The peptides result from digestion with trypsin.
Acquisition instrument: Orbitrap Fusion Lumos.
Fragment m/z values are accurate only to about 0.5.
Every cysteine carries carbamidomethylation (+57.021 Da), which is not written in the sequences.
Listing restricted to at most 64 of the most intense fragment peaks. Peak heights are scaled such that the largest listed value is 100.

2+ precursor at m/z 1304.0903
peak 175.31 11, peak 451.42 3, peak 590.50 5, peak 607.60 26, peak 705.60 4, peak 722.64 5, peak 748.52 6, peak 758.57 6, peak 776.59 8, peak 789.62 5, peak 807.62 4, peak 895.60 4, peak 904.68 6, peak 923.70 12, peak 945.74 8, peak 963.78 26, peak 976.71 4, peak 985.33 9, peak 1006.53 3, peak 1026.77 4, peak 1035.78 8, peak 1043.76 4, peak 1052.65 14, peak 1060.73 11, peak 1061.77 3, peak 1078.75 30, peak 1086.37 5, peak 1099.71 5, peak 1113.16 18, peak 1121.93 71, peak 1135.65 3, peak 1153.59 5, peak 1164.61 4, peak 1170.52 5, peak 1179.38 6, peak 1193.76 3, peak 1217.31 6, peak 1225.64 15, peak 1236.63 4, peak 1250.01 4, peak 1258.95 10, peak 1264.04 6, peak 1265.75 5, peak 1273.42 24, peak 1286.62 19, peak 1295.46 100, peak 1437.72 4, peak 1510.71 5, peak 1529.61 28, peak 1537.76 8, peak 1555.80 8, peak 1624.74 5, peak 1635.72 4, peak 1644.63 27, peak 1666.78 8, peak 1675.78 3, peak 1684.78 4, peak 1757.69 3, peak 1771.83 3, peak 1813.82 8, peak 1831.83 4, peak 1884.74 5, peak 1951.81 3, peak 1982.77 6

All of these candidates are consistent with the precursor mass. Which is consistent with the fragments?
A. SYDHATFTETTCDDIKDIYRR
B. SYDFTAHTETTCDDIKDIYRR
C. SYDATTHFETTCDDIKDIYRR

It's C: SYDATTHFETTCDDIKDIYRR.

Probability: 0.99
Peak assignments:
175.31,y1+
590.50,y4-NH3+
607.60,y4+
705.60,y5-NH3+
722.64,y5+
748.52,a7+
758.57,b7-H2O+
776.59,b7+
895.60,a8+
923.70,b8+
945.74,y7-H2O+
963.78,y7+
985.33,y15++
1026.77,y16-H2O++
1035.78,y16++
1052.65,b9+
1060.73,y8-H2O+
1078.75,y8+
1086.37,y17++
1121.93,y18++
1135.65,b10-H2O+
1153.59,b10+
1179.38,y19++
1193.76,y9+
1236.63,b11-H2O+
1295.46,precursor-H2O++
1437.72,y11-NH3+
1529.61,b13+
1555.80,y12+
1644.63,b14+
1684.78,y13+
1757.69,b15+